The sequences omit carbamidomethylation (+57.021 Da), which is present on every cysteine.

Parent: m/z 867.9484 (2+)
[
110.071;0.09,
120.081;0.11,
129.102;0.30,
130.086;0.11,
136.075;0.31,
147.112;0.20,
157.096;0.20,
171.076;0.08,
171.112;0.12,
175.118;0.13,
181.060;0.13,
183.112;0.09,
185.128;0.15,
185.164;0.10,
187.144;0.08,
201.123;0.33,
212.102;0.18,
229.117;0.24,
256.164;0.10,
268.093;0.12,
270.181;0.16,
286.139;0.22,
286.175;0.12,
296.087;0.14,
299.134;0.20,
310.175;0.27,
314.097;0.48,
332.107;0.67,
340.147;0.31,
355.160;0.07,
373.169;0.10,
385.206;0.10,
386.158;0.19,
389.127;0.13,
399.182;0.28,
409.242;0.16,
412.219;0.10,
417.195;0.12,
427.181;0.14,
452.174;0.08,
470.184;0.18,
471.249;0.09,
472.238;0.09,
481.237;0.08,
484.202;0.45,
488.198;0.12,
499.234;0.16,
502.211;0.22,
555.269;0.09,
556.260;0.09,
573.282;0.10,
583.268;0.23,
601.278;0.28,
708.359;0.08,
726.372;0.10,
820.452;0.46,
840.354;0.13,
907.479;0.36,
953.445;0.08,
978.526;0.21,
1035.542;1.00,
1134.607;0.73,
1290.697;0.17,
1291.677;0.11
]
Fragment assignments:
1035.542  y10
1134.607  y11
332.107  b3
314.097  b3-18
820.452  y7
484.202  b5-18
907.479  y8
201.123  int SL
136.075  imm Y
129.102  y1-18
601.278  b6
310.175  y2
229.117  int DI
583.268  b6-18
502.211  b5
286.139  int DIG
978.526  y9
147.112  y1
157.096  int GV
299.134  int SPN
212.102  int PN
1290.697  y13
270.181  int IGV
409.242  y3
427.181  b4-18
171.112  int IG
130.086  y1-17
412.219  int PNSL
573.282  a6
373.169  int SDIG
256.164  int GVV
385.206  int DIGV
183.112  int SL-18
Possible identities:
1) ESDIGVVGASPNSLVYK (confident, 99%)
Chemical formula: C76H123N19O27 | Monoisotopic mass: 1733.8836 Da | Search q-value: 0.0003 | Precursor neutral mass: 1733.882 Da

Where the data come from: Protease: trypsin. Spectra were acquired on Q Exactive. Fragment m/z values are singly charged equivalents where a charge could be assigned, and as recorded otherwise.